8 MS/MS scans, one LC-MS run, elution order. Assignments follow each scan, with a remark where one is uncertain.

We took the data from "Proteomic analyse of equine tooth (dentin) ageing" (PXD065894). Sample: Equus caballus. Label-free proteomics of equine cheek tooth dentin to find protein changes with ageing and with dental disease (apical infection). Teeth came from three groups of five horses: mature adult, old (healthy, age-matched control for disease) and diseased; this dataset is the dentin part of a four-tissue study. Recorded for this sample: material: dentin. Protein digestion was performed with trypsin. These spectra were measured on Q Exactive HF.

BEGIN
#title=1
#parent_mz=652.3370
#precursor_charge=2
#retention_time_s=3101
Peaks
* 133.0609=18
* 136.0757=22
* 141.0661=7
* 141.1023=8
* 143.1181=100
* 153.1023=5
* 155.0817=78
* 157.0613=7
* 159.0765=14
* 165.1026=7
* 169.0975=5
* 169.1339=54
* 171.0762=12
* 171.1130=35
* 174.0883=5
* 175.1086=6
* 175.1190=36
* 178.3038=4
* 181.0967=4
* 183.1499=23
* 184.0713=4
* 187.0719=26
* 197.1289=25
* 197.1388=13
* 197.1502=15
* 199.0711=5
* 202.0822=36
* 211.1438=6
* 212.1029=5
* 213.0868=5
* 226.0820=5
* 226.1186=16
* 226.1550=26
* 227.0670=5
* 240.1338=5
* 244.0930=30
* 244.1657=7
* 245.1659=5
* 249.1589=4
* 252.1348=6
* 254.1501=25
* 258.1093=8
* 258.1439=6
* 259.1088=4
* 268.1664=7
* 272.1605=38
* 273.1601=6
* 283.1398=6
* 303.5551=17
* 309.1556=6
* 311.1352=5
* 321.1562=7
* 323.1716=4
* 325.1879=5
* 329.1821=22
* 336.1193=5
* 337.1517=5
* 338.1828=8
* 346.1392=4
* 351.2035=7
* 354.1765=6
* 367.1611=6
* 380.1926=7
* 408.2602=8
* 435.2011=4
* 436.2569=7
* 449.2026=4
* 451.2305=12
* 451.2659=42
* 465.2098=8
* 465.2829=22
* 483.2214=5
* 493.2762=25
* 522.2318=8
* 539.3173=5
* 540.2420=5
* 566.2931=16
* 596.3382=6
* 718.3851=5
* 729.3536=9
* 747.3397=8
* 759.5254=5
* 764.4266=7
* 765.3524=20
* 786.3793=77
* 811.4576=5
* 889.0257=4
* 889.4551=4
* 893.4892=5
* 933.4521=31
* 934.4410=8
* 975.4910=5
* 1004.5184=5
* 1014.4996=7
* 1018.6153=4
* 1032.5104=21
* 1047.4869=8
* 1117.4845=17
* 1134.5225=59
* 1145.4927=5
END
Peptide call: GEAGPAGPAGPIGPVG (firm)
Precursor mass error: +2.0 ppm
Fragment ions: {"a2": 159.0765, "y2": 175.1086, "b2": 187.0719, "y3-H2O": 254.1501, "b3": 258.1093, "y3": 272.1605, "y4": 329.1821, "b6-H2O": 465.2098, "b6": 483.2214, "b7-H2O": 522.2318, "y6": 539.3173, "b7": 540.2420, "y7": 596.3382, "b10-H2O": 747.3397, "y9": 764.4266, "b10": 765.3524, "b12": 975.4910, "a13": 1004.5184, "b13-H2O": 1014.4996, "b13": 1032.5104}

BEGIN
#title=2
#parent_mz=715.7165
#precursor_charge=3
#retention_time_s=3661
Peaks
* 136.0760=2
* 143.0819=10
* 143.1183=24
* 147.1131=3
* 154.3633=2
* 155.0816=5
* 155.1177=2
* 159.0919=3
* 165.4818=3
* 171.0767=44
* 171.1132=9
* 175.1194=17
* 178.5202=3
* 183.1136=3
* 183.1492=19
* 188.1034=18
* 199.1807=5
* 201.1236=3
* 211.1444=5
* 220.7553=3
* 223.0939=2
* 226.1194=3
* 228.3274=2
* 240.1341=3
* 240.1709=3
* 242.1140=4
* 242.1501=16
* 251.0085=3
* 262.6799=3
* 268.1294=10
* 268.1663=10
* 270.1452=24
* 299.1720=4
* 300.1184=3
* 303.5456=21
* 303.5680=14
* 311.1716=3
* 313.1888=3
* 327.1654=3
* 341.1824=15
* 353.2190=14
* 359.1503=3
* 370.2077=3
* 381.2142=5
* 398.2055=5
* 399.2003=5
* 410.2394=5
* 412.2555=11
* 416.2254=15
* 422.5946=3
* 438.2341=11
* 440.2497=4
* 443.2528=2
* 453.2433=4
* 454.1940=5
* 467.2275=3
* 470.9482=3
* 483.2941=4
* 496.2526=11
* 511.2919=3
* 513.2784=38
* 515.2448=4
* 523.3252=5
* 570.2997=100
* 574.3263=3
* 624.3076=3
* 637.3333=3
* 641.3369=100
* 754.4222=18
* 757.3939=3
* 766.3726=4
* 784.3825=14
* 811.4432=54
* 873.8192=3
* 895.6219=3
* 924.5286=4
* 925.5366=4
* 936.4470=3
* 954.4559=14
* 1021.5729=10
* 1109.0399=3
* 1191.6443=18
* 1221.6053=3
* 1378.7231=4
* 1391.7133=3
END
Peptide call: GLP[Oxidation]GVAGSLGEP[Oxidation]GPLGIAGPP[Oxidation]GAR (fair)
Fragment ions: {"int P[Oxidation]G-CO": 143.0819, "a2": 143.1183, "int GP": 155.0816, "int P[Oxidation]G": 171.0767, "b2": 171.1132, "y1": 175.1194, "int SL-H2O": 183.1136, "int PL-CO": 183.1492, "int SL": 201.1236, "int PL": 211.1444, "int AGP": 226.1194, "int P[Oxidation]GA": 242.1140, "int GIA": 242.1501, "int P[Oxidation]GP": 268.1294, "int GPL": 268.1663, "int P[Oxidation]GV": 270.1452, "int GIAG": 299.1720, "int GEP[Oxidation]": 300.1184, "a4": 313.1888, "b4": 341.1824, "int P[Oxidation]GPL": 381.2142, "int P[Oxidation]GVAG": 398.2055, "y4-NH3": 399.2003, "a5": 412.2555, "y4": 416.2254, "int P[Oxidation]GPLG": 438.2341, "b5": 440.2497, "a6": 483.2941, "y5-NH3": 496.2526, "b6": 511.2919, "y5": 513.2784, "y6": 570.2997, "y7-NH3": 624.3076, "b8-H2O": 637.3333, "y7": 641.3369, "y8": 754.4222, "y9": 811.4432, "y10": 924.5286, "y10 iso1": 925.5366, "y11": 1021.5729, "y13": 1191.6443, "b14": 1221.6053, "b16": 1391.7133}

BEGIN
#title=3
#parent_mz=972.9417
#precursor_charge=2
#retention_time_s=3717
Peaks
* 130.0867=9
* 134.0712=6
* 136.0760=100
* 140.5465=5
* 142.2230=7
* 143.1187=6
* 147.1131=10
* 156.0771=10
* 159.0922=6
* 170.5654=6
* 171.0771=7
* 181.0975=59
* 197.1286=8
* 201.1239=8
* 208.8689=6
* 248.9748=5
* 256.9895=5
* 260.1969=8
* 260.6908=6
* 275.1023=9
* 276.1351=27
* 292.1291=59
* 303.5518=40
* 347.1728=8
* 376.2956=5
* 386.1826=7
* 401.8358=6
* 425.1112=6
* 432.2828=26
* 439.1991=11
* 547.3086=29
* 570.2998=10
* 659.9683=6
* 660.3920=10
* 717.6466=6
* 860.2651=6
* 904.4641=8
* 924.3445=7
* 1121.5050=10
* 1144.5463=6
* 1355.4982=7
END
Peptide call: YQFQAWGEC[Carbamidomethyl]DLN[Deamidated]TALK (firm)
Precursor mass error: -1.8 ppm
Fragment ions: {"y1-NH3": 130.0867, "immonium Y": 136.0760, "y1": 147.1131, "immonium W": 159.0922, "y2": 260.1969, "b2-NH3": 275.1023, "int QF": 276.1351, "b2": 292.1291, "int FQA": 347.1728, "int QAW": 386.1826, "y4": 432.2828, "b3": 439.1991, "y5": 547.3086, "y6": 660.3920, "y10": 1121.5050}

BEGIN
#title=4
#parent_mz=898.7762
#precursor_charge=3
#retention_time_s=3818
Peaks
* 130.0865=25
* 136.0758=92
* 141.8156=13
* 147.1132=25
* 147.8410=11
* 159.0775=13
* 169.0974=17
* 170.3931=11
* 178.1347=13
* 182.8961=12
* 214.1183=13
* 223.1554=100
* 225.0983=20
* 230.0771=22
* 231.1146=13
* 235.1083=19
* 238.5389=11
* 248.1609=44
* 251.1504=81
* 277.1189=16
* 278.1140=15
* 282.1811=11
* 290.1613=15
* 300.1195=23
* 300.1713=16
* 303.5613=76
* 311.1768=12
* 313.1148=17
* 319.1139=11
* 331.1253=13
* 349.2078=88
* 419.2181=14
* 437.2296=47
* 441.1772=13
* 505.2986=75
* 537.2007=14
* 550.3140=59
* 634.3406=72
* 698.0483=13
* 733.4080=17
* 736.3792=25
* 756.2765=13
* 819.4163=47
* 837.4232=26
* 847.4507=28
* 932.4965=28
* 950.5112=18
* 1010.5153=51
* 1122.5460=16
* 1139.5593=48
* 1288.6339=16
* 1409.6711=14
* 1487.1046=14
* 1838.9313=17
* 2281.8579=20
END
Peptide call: HIWLGETIN[Deamidated]GGTQFEYNVEGVTTK (good)
Precursor mass error: +3.5 ppm
Fragment ions: {"y1-NH3": 130.0865, "immonium Y": 136.0758, "y1": 147.1132, "int GT": 159.0775, "int NV": 214.1183, "a2": 223.1554, "int N[Deamidated]GG": 230.0771, "y2": 248.1609, "b2": 251.1504, "int FE": 277.1189, "int YN": 278.1140, "int IW": 300.1713, "int N[Deamidated]GGT": 331.1253, "y3": 349.2078, "b7++": 419.2181, "b3": 437.2296, "y5": 505.2986, "b4": 550.3140, "y6": 634.3406, "y7": 733.4080, "b6": 736.3792, "b7-H2O": 819.4163, "b7": 837.4232, "y8": 847.4507, "b8-H2O": 932.4965, "b8": 950.5112, "y9": 1010.5153, "y10": 1139.5593}

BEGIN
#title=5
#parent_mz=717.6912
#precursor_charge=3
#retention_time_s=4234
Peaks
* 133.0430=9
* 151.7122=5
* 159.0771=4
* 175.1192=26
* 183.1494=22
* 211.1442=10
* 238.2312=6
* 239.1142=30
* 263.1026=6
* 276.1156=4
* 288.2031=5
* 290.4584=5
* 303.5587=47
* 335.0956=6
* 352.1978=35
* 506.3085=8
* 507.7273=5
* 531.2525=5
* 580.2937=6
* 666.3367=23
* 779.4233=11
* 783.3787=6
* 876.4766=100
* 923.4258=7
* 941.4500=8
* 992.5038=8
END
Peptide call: THLLTC[Carbamidomethyl]GTGAFDPLC[Carbamidomethyl]AFIR picked at isotope +1 (firm)
Fragment ions: {"immonium C(cam)": 133.0430, "int GT": 159.0771, "y1": 175.1192, "int PL-CO": 183.1494, "int PL": 211.1442, "b2": 239.1142, "int FD": 263.1026, "y2": 288.2031, "b3": 352.1978, "y4": 506.3085, "y5": 666.3367, "y6": 779.4233, "b7": 783.3787, "y7": 876.4766, "b9": 941.4500}

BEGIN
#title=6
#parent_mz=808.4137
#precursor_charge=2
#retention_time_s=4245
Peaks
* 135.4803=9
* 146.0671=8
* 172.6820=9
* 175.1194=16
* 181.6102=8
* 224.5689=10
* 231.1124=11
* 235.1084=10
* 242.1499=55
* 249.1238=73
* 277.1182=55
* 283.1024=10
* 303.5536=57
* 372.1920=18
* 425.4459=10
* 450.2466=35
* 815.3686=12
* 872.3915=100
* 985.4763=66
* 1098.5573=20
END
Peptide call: EFLQLIGYSN[Deamidated]FQR (good)
Precursor mass error: +5.3 ppm
Fragment ions: {"y1": 175.1194, "int LQ": 242.1499, "a2": 249.1238, "b2": 277.1182, "b3-H2O": 372.1920, "y3": 450.2466, "y6": 815.3686, "y7": 872.3915, "y8": 985.4763, "y9": 1098.5573}

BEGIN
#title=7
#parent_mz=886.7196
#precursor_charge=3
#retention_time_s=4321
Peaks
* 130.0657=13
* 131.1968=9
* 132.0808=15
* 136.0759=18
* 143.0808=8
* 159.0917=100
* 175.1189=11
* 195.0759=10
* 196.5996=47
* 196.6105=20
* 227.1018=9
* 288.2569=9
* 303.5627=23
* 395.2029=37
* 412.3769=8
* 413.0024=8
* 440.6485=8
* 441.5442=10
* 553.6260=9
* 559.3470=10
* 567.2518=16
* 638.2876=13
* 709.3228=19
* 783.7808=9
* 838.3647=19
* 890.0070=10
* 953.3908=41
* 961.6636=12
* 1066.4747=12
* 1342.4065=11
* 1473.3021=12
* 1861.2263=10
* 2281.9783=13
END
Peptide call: QSFTYFC[Carbamidomethyl]QNSAAWLDEAAGDYGR picked at isotope +1 (good)
Fragment ions: {"immonium Y": 136.0759, "int AA": 143.0808, "immonium W": 159.0917, "y1": 175.1189, "y3": 395.2029, "y5": 567.2518, "y6": 638.2876, "y7": 709.3228, "y8": 838.3647, "y9": 953.3908, "y10": 1066.4747}

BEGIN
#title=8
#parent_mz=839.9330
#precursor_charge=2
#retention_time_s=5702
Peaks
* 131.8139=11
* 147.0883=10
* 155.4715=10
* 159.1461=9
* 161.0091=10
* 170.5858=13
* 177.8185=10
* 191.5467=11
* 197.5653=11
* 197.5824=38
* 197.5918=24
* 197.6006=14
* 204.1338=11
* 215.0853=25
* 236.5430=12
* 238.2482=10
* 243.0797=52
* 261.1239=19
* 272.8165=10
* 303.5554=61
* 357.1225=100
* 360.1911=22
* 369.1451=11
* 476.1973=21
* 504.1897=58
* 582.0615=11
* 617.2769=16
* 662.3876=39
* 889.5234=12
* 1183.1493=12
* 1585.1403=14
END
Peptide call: C[Pyro-carbamidomethyl]VNFIESALPYVVGK (tentative)
Fragment ions: {"y2": 204.1338, "a2": 215.0853, "b2": 243.0797, "int PY": 261.1239, "b3": 357.1225, "int PYV": 360.1911, "a4": 476.1973, "b4": 504.1897, "b5": 617.2769, "y6": 662.3876}